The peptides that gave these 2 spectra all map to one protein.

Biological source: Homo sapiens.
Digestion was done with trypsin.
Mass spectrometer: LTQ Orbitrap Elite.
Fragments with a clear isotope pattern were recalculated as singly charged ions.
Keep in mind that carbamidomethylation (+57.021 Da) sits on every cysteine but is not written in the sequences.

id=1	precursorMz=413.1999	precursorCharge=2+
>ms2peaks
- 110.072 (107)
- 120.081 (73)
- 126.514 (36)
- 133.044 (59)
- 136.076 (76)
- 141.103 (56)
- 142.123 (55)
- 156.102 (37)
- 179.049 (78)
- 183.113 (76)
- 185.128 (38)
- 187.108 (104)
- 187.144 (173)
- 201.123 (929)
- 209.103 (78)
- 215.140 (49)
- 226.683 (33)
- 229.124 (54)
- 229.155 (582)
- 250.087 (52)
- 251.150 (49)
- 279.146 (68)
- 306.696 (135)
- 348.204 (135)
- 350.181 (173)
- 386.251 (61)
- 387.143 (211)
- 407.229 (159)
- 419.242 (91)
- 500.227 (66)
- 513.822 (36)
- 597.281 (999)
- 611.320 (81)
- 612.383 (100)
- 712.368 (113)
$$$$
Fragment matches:
597.281 → y5
201.123 → a2
387.143 → y3
348.204 → int PIH
110.072 → immonium H
419.242 → int PIHA
209.103 → int HA
179.049 → y1
500.227 → y4
133.044 → immonium C(cam)
250.087 → y2
251.150 → int IH
Putative IDs:
* DLPIHAC (99%)

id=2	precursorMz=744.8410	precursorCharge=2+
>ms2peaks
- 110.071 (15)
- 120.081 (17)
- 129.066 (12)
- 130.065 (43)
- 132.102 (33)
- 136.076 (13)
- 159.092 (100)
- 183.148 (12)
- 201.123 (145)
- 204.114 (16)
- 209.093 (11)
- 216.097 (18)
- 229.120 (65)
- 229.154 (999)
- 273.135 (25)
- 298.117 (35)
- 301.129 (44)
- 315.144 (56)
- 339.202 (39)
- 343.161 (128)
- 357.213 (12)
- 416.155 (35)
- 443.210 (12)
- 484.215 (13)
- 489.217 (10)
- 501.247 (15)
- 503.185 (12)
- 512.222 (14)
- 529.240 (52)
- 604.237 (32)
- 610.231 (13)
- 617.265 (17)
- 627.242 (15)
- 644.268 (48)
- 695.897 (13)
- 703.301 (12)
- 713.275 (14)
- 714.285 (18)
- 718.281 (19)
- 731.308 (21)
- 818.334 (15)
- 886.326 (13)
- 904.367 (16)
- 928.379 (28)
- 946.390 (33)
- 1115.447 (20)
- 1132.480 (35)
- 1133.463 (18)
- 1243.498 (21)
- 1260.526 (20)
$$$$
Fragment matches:
229.154 → y2
201.123 → a2
343.161 → b3
159.092 → immonium W
229.120 → b2
315.144 → int QW
529.240 → b4
644.268 → b5
301.129 → int NW
339.202 → y3-18
416.155 → int NWD
1132.480 → b9
946.390 → b8
132.102 → y1
928.379 → b8-18
273.135 → int NW-28
1243.498 → b10-17
1115.447 → b9-17
1260.526 → b10
216.097 → int SQ
627.242 → b5-17
818.334 → b7
501.247 → a4
357.213 → y3
503.185 → int NWDS
Putative IDs:
* DINWDSSQWQPL (99%)

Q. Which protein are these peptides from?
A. Regulator of nonsense transcripts 1 (UPF1, Q92900).

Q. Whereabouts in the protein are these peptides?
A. DLPIHAC (117-123), DINWDSSQWQPL (221-232).

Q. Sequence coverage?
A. Together they cover 19 out of 1129 residues (2%).